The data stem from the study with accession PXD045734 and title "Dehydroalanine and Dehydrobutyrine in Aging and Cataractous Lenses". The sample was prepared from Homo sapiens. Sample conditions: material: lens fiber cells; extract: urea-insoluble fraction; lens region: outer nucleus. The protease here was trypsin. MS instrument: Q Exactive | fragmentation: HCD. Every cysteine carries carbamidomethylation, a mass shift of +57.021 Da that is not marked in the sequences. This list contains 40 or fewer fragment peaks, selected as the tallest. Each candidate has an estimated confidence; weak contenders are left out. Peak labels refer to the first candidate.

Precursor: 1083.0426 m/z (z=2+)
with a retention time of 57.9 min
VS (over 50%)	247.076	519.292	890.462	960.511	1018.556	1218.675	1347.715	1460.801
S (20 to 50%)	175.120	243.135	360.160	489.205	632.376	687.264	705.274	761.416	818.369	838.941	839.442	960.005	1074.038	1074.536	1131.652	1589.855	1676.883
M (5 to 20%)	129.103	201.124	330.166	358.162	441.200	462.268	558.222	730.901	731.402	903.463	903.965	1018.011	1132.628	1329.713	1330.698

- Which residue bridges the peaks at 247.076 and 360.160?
  The interval measures 113.084 and matches leucine or isoleucine (L/I), residue mass 113.084.

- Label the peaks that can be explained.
  y_12 1347.715, y_11 1218.675, y_9 1018.556, y_8 890.462, y_13 1460.801, y_17++ isotope 960.511, y_5 519.292, b_2 247.076, y_15++ isotope 839.442, y_15 1676.883, precursor-NH3++ 1074.536, b_3 360.160, y_6 632.376, y_7 761.416, y_10 1131.652, y_17++ 960.005, b_6 705.274, y_15++ 838.941, b_4 489.205, precursor-H2O++ 1074.038, y_14 1589.855, LE internal 243.135, b_6-H2O 687.264, y_1 175.120, b_7 818.369, b_5-H2O 558.222, y_13++ isotope 731.402, DLE internal 358.162, y_16++ isotope 903.965, y_13++ 730.901, y_12-H2O 1329.713, y_4 462.268, LES internal 330.166, y_12-NH3 1330.698, SL internal 201.124, y_16++ 903.463

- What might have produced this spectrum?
  MDLESQ[+0.9840]IESLKEELGSLSR
Match probability: 0.99

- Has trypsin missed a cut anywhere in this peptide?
  1 missed, following K11.

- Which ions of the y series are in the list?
  y1, y4, y5, y6, y7, y8, y9, y10, y11, y12, y13, y14, y15, y16 and y17.

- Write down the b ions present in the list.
  b2, b3, b4, b6 and b7.